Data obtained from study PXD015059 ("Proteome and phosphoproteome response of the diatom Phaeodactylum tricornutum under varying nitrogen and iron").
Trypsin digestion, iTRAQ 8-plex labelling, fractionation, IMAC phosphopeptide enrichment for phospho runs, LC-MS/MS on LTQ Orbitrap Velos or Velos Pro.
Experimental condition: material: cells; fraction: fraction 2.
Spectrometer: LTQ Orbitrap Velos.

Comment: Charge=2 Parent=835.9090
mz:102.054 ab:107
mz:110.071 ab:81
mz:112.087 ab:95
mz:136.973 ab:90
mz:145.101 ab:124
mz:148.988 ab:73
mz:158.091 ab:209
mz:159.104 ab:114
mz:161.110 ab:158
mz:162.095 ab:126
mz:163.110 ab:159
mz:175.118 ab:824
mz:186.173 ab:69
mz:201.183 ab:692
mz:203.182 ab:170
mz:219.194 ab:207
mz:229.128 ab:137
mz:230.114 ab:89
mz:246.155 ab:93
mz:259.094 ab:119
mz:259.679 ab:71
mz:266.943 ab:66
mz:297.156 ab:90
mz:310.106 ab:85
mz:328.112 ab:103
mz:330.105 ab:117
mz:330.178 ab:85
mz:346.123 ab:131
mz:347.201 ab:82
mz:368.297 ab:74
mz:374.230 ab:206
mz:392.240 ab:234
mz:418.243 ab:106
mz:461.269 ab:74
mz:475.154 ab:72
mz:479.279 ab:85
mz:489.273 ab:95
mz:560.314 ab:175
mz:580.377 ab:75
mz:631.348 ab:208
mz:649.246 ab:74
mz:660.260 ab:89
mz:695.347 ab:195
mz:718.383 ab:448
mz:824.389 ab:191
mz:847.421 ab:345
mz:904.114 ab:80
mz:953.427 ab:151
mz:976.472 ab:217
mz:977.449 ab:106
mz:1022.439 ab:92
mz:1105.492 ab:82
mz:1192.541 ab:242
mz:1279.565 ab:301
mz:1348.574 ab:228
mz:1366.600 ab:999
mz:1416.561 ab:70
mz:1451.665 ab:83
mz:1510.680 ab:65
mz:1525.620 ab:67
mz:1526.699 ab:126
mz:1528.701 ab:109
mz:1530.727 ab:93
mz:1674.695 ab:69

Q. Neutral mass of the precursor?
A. Neutral mass = 2 × (m/z − 1.00728) = 1669.803 Da.

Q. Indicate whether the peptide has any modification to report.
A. Yes, it bears an iTRAQ 8-plex tag on the N-terminus.

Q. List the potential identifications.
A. [iTRAQ8plex]-SSSEEESAAAATAR [99%]

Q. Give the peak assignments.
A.
- Imm-E, 102.05
- Imm-R-NH3, 112.09
- y1-NH3, 158.09
- y1, 175.12
- y2-NH3, 229.13
- int. SAA, 230.11
- y2, 246.16
- int. EE, 259.09
- int. SEE-H2O, 328.11
- y3-NH3, 330.18
- int. SEE, 346.12
- y3, 347.20
- b1, 392.24
- y4, 418.24
- b2-H2O, 461.27
- b2, 479.28
- y5, 489.27
- y6, 560.31
- y7, 631.35
- b4, 695.35
- y8, 718.38
- b5, 824.39
- y9, 847.42
- b6, 953.43
- y10, 976.47
- b7-H2O, 1022.44
- y11, 1105.49
- y12, 1192.54
- y13, 1279.57